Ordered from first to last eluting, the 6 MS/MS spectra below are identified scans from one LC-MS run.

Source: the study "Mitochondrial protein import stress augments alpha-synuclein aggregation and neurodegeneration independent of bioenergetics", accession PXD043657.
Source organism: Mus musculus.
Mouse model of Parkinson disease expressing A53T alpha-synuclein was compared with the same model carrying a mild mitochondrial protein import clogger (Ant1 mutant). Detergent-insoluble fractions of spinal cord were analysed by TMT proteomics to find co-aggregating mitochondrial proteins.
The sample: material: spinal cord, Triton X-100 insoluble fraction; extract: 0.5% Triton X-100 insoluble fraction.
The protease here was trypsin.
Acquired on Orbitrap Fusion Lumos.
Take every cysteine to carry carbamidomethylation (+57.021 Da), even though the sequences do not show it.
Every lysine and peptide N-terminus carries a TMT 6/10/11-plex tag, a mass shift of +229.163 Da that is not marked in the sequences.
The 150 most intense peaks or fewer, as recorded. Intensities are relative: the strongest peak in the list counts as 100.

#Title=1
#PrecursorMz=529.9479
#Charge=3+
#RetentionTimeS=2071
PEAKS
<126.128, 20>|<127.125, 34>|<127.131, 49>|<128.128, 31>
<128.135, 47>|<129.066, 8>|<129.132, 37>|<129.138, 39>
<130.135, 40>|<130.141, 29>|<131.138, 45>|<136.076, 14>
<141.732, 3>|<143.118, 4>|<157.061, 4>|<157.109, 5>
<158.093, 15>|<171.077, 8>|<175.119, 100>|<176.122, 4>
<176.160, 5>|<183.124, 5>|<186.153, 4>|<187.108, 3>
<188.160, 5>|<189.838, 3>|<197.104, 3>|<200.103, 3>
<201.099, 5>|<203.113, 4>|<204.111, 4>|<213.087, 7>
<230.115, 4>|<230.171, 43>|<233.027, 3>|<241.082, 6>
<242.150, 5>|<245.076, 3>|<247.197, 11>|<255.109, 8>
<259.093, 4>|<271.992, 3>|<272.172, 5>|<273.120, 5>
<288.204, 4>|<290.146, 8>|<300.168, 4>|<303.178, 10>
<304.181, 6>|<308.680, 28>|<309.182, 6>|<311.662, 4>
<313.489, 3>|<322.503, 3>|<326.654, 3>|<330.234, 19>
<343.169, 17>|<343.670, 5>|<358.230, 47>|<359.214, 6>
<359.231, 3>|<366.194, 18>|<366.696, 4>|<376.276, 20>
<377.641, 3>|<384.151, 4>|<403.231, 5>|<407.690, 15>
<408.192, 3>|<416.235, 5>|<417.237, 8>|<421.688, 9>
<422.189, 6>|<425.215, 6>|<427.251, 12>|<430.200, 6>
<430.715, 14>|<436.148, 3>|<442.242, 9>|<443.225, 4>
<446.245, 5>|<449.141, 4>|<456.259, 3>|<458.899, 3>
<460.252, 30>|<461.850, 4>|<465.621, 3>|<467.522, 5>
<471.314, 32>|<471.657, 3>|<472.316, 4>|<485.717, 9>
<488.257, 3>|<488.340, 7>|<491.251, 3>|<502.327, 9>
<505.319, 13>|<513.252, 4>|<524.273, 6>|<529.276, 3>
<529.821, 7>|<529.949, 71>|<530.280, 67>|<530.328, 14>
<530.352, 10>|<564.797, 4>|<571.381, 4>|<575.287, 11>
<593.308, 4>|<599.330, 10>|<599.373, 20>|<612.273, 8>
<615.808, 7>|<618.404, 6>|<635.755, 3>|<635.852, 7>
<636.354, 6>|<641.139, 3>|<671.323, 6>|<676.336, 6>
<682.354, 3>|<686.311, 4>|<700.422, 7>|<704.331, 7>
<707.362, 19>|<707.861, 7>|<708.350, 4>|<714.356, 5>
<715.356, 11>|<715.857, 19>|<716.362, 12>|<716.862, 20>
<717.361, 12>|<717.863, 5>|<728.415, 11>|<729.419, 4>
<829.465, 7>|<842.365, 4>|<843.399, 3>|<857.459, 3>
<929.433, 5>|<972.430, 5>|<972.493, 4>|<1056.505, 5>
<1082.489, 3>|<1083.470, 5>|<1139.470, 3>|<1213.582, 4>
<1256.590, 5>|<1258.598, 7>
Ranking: {"QLQEEDRGIDR": "99%"}
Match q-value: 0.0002; Measured neutral mass: 1586.822 Da; Residues whose order the peaks leave open: none
Peak assignments: 126.13 = tag reporter | 127.13 = tag reporter | 127.13 = tag reporter | 128.13 = tag reporter | 128.14 = tag reporter | 129.13 = tag reporter | 129.14 = tag reporter | 130.14 = tag reporter | 130.14 = tag reporter | 131.14 = tag reporter | 157.11 = y1-H2O+ | 158.09 = y1-NH3+ | 175.12 = y1+ | 176.12 = y1+ 13C | 230.17 = cleaved tag | 241.08 = EE-H2O internal | 242.15 = LQ internal | 245.08 = ED internal | 259.09 = EE internal | 273.12 = y2-NH3+ | 290.15 = y2+ | 300.17 = y5-NH3++ | 308.68 = y5++ | 309.18 = y5++ 13C | 330.23 = a1+ | 358.23 = b1+ | 359.23 = b1+ 13C | 366.19 = y6++ | 366.70 = y6++ 13C | 403.23 = y3+ | 430.72 = y7++ | 442.24 = y4-H2O+ | 443.23 = y4-NH3+ | 460.25 = y4+ | 471.31 = b2+ | 472.32 = b2+ 13C | 524.27 = precursor-NH3+++ | 529.95 = precursor+++ | 530.28 = precursor+++ 13C | 564.80 = b7++ | 571.38 = a3+ | 593.31 = b8++ | 599.33 = y5-NH3+ | 599.37 = b3+ | 615.81 = y10++ | 700.42 = a4+ | 707.36 = b10++ | 707.86 = b10++ 13C | 714.36 = y6-NH3+ | 728.42 = b4+ | 729.42 = b4+ 13C | 829.47 = a5+ | 843.40 = y7-NH3+ | 857.46 = b5+ | 972.49 = b6+ | 1213.58 = y10-NH3+

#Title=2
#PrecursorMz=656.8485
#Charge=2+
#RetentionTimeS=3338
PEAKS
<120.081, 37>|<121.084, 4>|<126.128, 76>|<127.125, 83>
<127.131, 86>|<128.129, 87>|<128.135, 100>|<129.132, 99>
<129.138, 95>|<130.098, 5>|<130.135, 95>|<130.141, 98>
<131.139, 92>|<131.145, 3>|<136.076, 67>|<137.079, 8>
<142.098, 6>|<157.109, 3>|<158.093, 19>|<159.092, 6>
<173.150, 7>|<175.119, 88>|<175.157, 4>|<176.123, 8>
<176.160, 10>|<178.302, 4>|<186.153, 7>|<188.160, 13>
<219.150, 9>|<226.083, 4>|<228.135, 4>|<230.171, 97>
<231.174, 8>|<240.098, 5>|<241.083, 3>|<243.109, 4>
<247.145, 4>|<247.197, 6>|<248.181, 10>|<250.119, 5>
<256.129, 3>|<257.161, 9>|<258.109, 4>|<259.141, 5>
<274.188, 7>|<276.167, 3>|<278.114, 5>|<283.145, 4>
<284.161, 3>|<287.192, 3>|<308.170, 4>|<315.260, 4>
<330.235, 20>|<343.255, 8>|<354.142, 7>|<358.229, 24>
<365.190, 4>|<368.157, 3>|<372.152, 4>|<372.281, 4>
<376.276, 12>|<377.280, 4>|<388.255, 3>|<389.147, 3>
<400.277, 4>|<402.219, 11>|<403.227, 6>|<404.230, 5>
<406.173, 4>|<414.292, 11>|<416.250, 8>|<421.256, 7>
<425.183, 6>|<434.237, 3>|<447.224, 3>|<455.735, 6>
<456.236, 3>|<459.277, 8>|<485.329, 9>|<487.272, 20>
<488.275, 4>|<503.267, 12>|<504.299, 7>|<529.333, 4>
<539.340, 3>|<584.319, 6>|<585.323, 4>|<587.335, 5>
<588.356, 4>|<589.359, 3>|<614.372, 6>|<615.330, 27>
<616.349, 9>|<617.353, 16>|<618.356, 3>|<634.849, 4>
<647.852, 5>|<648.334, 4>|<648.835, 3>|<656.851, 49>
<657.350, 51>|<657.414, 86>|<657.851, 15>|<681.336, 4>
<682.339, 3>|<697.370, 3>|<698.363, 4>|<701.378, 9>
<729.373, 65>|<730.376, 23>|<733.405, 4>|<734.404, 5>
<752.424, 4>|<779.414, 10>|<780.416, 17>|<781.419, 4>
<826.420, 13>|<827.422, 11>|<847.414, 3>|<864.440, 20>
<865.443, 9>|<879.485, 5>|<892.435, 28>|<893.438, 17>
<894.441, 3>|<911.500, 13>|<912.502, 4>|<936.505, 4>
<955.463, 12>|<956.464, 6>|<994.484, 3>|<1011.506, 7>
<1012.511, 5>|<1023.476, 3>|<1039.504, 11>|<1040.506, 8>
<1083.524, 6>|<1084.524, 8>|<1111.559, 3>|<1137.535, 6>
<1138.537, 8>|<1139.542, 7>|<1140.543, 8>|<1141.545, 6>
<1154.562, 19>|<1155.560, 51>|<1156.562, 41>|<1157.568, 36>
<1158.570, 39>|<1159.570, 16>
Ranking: {"QEQNYFVR": "99%"}
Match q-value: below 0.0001; Measured neutral mass: 1311.682 Da; Residues whose order the peaks leave open: none
Peak assignments: 120.08 = imm. F | 121.08 = imm. F 13C | 126.13 = tag reporter | 127.13 = tag reporter | 127.13 = tag reporter | 128.13 = tag reporter | 128.14 = tag reporter | 129.13 = tag reporter | 129.14 = tag reporter | 130.14 = tag reporter | 130.14 = tag reporter | 131.14 = tag reporter | 131.15 = tag reporter | 136.08 = imm. Y | 137.08 = imm. Y 13C | 157.11 = y1-H2O+ | 158.09 = y1-NH3+ | 175.12 = y1+ | 176.12 = y1+ 13C | 219.15 = FV-CO internal | 230.17 = cleaved tag | 231.17 = cleaved tag 13C | 240.10 = EQ-H2O internal | 243.11 = QN internal | 247.15 = FV internal | 250.12 = NY-CO internal | 257.16 = y2-NH3+ | 258.11 = EQ internal | 274.19 = y2+ | 278.11 = NY internal | 330.24 = a1+ | 354.14 = EQN-H2O internal | 358.23 = b1+ | 372.15 = EQN internal | 406.17 = QNY internal | 421.26 = y3+ | 425.18 = NYF internal | 459.28 = a2+ | 487.27 = b2+ | 488.28 = b2+ 13C | 584.32 = y4+ | 585.32 = y4+ 13C | 587.34 = a3+ | 615.33 = b3+ | 648.33 = precursor-NH3++ | 648.84 = precursor-NH3++ 13C | 656.85 = precursor++ | 657.35 = precursor++ 13C | 657.85 = precursor++ 13C2 | 681.34 = y5-NH3+ | 682.34 = y5-NH3+ 13C | 698.36 = y5+ | 701.38 = a4+ | 729.37 = b4+ | 730.38 = b4+ 13C | 826.42 = y6+ | 827.42 = y6+ 13C | 864.44 = a5+ | 865.44 = a5+ 13C | 892.44 = b5+ | 893.44 = b5+ 13C | 894.44 = b5+ 13C2 | 955.46 = y7+ | 956.46 = y7+ 13C | 1011.51 = a6+ | 1012.51 = a6+ 13C | 1039.50 = b6+ | 1040.51 = b6+ 13C
Probably mixed in: GDTLYVGTTR, charge 2, m/z 656.36; its peaks: 276.17 = y2+ | 402.22 = b2+ | 434.24 = y4+ | 503.27 = b3+ | 616.35 = b4+ | 779.41 = b5+

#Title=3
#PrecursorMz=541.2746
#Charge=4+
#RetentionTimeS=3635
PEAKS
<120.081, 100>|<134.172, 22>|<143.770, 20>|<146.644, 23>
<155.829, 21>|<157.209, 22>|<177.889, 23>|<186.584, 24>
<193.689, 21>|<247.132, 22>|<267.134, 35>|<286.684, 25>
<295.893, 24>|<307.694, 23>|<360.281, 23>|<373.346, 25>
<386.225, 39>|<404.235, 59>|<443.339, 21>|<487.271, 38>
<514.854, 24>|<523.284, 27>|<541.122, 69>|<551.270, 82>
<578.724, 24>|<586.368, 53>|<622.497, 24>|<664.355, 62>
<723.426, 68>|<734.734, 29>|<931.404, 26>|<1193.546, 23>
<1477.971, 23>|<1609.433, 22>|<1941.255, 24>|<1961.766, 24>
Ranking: {"SSM[Oxidation]LFDTM[Oxidation]QHHLALNR": "90%"}
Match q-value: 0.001; Measured neutral mass: 2161.069 Da; Residues whose order the peaks leave open: S1-S2, F5-H10, L12-R16
Peak assignments: 120.08 = imm. F | 386.23 = b2-H2O+ | 404.24 = b2+ | 487.27 = b3-CH4SO+ | 551.27 = b3+ | 586.37 = y5+ | 664.36 = b4+ | 723.43 = y6+

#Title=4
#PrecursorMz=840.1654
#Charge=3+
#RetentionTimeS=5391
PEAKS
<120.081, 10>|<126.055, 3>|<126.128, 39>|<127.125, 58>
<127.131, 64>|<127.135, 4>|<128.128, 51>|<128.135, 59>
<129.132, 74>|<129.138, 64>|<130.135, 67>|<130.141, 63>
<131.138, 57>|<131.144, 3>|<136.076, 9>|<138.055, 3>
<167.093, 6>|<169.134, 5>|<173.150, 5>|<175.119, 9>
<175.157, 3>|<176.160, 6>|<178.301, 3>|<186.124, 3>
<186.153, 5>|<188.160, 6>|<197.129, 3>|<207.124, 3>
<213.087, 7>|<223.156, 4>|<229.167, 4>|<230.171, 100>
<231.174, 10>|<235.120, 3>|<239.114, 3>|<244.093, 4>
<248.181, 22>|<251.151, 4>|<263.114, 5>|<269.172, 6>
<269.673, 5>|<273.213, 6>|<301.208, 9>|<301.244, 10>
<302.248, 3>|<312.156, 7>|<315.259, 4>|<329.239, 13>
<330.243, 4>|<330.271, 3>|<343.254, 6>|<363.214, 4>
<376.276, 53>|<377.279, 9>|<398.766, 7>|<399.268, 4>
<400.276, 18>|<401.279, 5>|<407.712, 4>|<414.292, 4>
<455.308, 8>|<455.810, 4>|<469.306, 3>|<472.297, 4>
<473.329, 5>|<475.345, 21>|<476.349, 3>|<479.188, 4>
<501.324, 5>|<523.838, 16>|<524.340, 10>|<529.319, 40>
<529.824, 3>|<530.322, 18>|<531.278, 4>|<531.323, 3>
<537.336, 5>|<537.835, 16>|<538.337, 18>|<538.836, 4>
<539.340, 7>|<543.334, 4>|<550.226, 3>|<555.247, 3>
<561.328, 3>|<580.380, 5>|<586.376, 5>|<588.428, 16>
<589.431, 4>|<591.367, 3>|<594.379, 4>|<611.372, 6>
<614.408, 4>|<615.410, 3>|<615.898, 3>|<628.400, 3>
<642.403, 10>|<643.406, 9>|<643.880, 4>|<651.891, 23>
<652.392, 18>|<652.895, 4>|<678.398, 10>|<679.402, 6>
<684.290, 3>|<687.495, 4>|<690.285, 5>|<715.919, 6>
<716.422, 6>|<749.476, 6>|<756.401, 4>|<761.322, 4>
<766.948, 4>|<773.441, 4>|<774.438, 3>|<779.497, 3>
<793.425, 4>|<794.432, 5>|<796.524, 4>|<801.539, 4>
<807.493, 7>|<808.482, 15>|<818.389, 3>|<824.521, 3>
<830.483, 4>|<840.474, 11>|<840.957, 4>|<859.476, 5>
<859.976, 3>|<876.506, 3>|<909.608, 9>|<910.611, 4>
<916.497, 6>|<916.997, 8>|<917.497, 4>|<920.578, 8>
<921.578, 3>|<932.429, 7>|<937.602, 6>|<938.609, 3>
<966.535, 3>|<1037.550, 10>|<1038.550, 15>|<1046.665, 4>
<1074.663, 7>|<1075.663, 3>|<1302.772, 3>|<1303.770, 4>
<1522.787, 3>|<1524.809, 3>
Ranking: {"LERPVIHIDQTGENVIVK": "99%"}
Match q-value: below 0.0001; Measured neutral mass: 2517.474 Da; Residues whose order the peaks leave open: P4-V5, T11-E13
Peak assignments: 126.13 = tag reporter | 127.13 = tag reporter | 127.13 = tag reporter | 127.14 = tag reporter | 128.13 = tag reporter | 128.14 = tag reporter | 129.13 = tag reporter | 129.14 = tag reporter | 130.14 = tag reporter | 130.14 = tag reporter | 131.14 = tag reporter | 131.14 = tag reporter | 230.17 = cleaved tag | 231.17 = cleaved tag 13C | 315.26 = a1+ | 343.25 = b1+ | 376.28 = y1+ | 377.28 = y1+ 13C | 469.31 = b6++ | 472.30 = b2+ | 475.35 = y2+ | 476.35 = y2+ 13C | 529.32 = b7-NH3++ | 529.82 = b7-NH3++ 13C | 537.84 = b7++ | 538.34 = b7++ 13C | 538.84 = b7++ 13C2 | 588.43 = y3+ | 589.43 = y3+ 13C | 594.38 = b8++ | 611.37 = b3-NH3+ | 628.40 = b3+ | 651.89 = b9++ | 652.39 = b9++ 13C | 652.90 = b9++ 13C2 | 687.50 = y4+ | 715.92 = b10++ | 716.42 = b10++ 13C | 796.52 = a5+ | 801.54 = y5+ | 807.49 = b5-NH3+ | 824.52 = b5+ | 859.48 = b13++ | 859.98 = b13++ 13C | 909.61 = a6+ | 910.61 = a6+ 13C | 916.50 = b14++ | 917.00 = b14++ 13C | 917.50 = b14++ 13C2 | 920.58 = b6-NH3+ | 921.58 = b6-NH3+ 13C | 937.60 = b6+ | 938.61 = b6+ 13C | 1046.67 = a7+ | 1074.66 = b7+ | 1075.66 = b7+ 13C | 1302.77 = b9+ | 1303.77 = b9+ 13C

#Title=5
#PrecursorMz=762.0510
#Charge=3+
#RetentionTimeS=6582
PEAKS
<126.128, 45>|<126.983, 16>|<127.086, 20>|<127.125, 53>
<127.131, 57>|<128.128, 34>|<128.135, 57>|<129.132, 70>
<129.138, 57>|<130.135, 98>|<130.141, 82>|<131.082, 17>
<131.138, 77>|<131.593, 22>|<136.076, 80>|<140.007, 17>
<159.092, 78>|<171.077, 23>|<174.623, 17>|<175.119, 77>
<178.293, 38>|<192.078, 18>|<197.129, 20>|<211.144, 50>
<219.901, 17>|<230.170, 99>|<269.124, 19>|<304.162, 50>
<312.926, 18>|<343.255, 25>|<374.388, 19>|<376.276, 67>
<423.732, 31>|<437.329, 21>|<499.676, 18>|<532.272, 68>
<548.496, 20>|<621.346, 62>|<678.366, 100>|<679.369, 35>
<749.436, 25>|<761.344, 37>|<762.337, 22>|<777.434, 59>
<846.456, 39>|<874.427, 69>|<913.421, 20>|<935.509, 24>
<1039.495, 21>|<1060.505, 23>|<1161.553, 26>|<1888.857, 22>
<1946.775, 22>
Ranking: {"LYDGVSATSTWLNDVEER": "99%"}
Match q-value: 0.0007; Measured neutral mass: 2283.131 Da; Residues whose order the peaks leave open: Y2-D3, S6-A7, T8-S9, L12-D14, V15-E16
Peak assignments: 126.13 = tag reporter | 127.13 = tag reporter | 127.13 = tag reporter | 128.13 = tag reporter | 128.14 = tag reporter | 129.13 = tag reporter | 129.14 = tag reporter | 130.14 = tag reporter | 130.14 = tag reporter | 131.14 = tag reporter | 136.08 = imm. Y | 159.09 = imm. W | 175.12 = y1+ | 230.17 = cleaved tag | 304.16 = y2+ | 343.26 = b1+ | 532.27 = y4+ | 621.35 = b3+ | 678.37 = b4+ | 679.37 = b4+ 13C | 749.44 = a5+ | 777.43 = b5+ | 846.46 = b6-H2O+ | 874.43 = y7+ | 935.51 = b7+ | 1060.51 = y8+ | 1161.55 = y9+

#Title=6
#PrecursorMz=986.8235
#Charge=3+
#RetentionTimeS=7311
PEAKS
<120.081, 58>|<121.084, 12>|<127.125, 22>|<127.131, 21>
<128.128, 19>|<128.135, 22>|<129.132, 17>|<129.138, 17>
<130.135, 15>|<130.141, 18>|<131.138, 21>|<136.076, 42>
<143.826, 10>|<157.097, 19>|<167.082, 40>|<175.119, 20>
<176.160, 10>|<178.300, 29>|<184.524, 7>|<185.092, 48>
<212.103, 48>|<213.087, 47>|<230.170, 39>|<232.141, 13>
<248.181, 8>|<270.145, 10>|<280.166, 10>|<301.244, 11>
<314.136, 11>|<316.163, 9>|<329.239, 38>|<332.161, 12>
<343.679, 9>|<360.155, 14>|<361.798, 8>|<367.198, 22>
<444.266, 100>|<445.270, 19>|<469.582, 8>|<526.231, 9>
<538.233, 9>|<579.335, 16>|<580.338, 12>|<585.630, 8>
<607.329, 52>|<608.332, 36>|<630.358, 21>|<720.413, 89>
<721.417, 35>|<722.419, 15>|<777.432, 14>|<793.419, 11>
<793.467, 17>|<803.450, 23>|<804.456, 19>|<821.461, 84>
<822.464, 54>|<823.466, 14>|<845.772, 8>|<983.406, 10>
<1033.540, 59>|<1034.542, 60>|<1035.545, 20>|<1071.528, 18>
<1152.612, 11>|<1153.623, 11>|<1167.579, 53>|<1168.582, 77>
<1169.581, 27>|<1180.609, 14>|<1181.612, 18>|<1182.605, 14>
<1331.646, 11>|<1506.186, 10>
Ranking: {"VDYLTPDFPSLSYPNYYTLM[Oxidation]TGR": "90%"}
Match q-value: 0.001; Measured neutral mass: 2957.449 Da; Residues whose order the peaks leave open: P6-D7, P9-T21
Peak assignments: 120.08 = imm. F | 121.08 = imm. F 13C | 127.13 = tag reporter | 127.13 = tag reporter | 128.13 = tag reporter | 128.14 = tag reporter | 129.13 = tag reporter | 129.14 = tag reporter | 130.14 = tag reporter | 130.14 = tag reporter | 131.14 = tag reporter | 136.08 = imm. Y | 157.10 = PS-CO internal | 167.08 = PS-H2O internal | 175.12 = y1+ | 185.09 = PS internal | 212.10 = PN internal | 213.09 = PD internal | 230.17 = cleaved tag | 232.14 = y2+ | 301.24 = a1+ | 314.14 = TPD internal | 316.16 = y3-NH3+ | 329.24 = b1+ | 332.16 = FPS internal | 360.16 = PDF internal | 444.27 = b2+ | 445.27 = b2+ 13C | 538.23 = YPNY internal | 579.34 = a3+ | 580.34 = a3+ 13C | 607.33 = b3+ | 608.33 = b3+ 13C | 630.36 = y6-CH4SO+ | 720.41 = b4+ | 721.42 = b4+ 13C | 722.42 = b4+ 13C2 | 793.42 = y7-CH4SO+ | 793.47 = a5+ | 803.45 = b5-H2O+ | 804.46 = b5-H2O+ 13C | 821.46 = b5+ | 822.46 = b5+ 13C | 823.47 = b5+ 13C2 | 1033.54 = b7+ | 1034.54 = b7+ 13C | 1035.55 = b7+ 13C2 | 1152.61 = a8+ | 1153.62 = a8+ 13C | 1167.58 = y10-CH4SO+ | 1180.61 = b8+ | 1181.61 = b8+ 13C | 1182.61 = b8+ 13C2